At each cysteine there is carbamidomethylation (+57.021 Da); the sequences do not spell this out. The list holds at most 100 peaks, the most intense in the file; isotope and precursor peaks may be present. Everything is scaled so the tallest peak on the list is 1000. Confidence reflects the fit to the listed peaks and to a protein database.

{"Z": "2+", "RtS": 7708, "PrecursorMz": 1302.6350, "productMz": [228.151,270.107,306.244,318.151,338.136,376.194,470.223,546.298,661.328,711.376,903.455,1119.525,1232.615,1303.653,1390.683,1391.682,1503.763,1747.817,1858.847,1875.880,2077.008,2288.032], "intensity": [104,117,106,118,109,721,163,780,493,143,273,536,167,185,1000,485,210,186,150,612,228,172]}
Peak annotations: 376.19 (y3); 546.30 (y5); 661.33 (y6); 903.46 (y8); 1119.53 (y10); 1232.62 (y11); 1390.68 (y13); 1503.76 (y14); 1747.82 (y16); 1875.88 (y17); 1858.85 (y17-NH3); 270.11 (b3-H2O); 711.38 (b7-H2O); 1391.68 (y13 M+1)
Call: ATDLQSIQDEISALTDEIDGISNR (prob. 90%)
Formula: C107H178N30O45
Error: -0.3 ppm
Share of listed intensity explained: 83%
Bond coverage: 10 of 23
Protein match: Flagellin (hag, P02968)
Protein positions: 106-129
Precursor neutral mass: 2603.255 Da

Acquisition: The study's record names Escherichia coli and Bacillus subtilis subsp. subtilis 6051-HGW. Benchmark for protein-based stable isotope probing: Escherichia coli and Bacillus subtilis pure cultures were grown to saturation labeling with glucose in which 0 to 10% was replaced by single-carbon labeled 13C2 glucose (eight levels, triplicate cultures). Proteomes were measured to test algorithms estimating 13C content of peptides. Experimental condition: strain: ATCC 6051; material: cells; medium: Bacillus minimal medium with glucose; treatment: glucose-2-13C labeling; dose: 0% 13C2 glucose (natural abundance). The proteins had been digested by trypsin. Fragmentation: HCD; instrument: Q Exactive Plus.